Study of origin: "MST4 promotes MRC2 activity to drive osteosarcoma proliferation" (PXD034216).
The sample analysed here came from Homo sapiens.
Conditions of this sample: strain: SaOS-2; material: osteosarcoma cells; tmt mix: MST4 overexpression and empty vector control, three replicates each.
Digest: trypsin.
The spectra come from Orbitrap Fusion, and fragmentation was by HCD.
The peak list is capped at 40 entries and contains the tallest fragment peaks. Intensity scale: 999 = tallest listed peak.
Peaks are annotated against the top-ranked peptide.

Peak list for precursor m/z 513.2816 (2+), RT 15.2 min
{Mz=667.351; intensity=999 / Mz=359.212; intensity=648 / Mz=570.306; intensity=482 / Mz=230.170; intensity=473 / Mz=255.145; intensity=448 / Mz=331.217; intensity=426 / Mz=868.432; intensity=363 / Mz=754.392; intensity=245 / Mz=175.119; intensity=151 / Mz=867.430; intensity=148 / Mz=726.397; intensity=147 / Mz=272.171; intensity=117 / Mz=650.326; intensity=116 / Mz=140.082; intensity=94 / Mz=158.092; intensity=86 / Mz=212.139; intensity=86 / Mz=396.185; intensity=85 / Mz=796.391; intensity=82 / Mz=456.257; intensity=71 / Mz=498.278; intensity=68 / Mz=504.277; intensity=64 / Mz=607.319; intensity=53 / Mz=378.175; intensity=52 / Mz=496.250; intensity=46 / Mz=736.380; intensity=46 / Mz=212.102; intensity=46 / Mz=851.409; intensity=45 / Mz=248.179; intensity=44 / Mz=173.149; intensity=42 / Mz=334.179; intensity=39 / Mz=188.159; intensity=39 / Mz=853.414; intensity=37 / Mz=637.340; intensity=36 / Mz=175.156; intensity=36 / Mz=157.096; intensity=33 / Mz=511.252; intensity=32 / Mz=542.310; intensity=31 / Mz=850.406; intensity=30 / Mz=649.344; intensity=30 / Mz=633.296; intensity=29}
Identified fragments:
mz,ion
175.119,y1
272.171,y2
334.179,y7^2+
359.212,b1
570.306,b4
754.392,b6
158.092,y1-17
255.145,y2-17
496.250,y5-17
650.326,y7-17
649.344,b5-18
736.380,b6-18
331.217,a1
542.310,a4
726.397,a6
504.277,parent-18^2+
212.102,internal-PGG
396.185,internal-PGGPS
230.170,whole tag
Call: (tmt)-EPGGPSPR (secure)
Modifications: a TMT 6/10/11-plex tag on the N-terminus | Formula: C41[13C]4H73N12[15N]O14 | Precursor error: -1.8 ppm | Bond coverage: 4 of 7 | Source protein: Phosphoribosylformylglycinamidine synthase (PFAS, O15067) | Protein positions: 1057-1064 | Protein's organism: Homo sapiens | Order not shown by the fragments: P2-G4, P5-S6